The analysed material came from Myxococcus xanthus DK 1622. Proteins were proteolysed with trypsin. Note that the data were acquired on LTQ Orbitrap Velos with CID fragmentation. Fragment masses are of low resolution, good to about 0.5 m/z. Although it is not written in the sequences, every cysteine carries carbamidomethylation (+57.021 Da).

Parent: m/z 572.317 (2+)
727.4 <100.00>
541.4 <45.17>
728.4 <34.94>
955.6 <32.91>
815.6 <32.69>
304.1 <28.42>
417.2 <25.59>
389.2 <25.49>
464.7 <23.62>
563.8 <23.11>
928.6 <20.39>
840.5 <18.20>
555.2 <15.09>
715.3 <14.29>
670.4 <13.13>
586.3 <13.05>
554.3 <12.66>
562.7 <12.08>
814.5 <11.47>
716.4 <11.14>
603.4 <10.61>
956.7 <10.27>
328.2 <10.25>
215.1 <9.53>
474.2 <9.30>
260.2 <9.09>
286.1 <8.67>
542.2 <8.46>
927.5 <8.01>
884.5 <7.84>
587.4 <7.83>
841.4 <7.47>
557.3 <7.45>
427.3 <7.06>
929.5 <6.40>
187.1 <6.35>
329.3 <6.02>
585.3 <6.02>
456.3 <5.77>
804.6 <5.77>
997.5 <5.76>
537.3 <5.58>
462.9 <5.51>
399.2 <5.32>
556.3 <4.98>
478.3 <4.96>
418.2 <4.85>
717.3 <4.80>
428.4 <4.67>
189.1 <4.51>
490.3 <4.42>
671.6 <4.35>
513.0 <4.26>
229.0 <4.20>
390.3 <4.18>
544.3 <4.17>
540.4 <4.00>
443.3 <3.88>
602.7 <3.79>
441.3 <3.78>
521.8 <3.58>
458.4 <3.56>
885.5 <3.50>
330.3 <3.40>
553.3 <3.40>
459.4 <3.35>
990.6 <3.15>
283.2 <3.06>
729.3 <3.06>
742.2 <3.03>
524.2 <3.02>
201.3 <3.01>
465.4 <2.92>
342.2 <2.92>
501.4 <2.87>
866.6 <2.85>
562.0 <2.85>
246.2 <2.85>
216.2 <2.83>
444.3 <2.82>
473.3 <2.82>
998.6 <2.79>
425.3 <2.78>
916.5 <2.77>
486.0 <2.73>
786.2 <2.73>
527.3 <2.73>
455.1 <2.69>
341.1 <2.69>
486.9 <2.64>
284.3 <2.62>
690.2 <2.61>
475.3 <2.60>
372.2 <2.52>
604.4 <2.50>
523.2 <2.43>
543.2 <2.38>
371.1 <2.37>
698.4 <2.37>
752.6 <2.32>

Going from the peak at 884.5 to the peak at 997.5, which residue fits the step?
Observed 113.0, residue mass 113.1, matched to leucine or isoleucine (L/I).

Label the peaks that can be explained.
b2+ at 189.1 | y2+ at 260.2 | b3-H2O+ at 286.1 | b3+ at 304.1 | a4+ at 389.2 | b4-H2O+ at 399.2 | b4+ at 417.2 | b4+ iso1 at 418.2 | y4-NH3+ at 427.3 | y4+ at 444.3 | b5-H2O+ at 456.3 | b5+ at 474.2 | b5+ iso1 at 475.3 | y5+ at 541.4 | y5+ iso1 at 542.2 | b6-H2O+ at 585.3 | b6+ at 603.4 | b6+ iso1 at 604.4 | y6+ at 670.4 | y6+ iso1 at 671.6 | y7+ at 727.4 | y7+ iso1 at 728.4 | y8+ at 840.5 | y8+ iso1 at 841.4 | b9+ at 884.5 | b9+ iso1 at 885.5 | y9+ at 955.6 | y9+ iso1 at 956.7 | b10+ at 997.5 | b10+ iso1 at 998.6

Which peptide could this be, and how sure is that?
TSDIGEPAILK [99%]

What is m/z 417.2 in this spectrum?
That's b4+ at m/z 417.2, in other words the first 4 residues (TSDI), charge 1+.

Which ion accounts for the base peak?
The peak at m/z 727.4 belongs to y7+, i.e. the last 7 residues (GEPAILK), charge 1+.

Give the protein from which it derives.
Elongation factor Tu 2 (tuf2, Q1D776), residues 183 to 193 (shared; other genes: 1).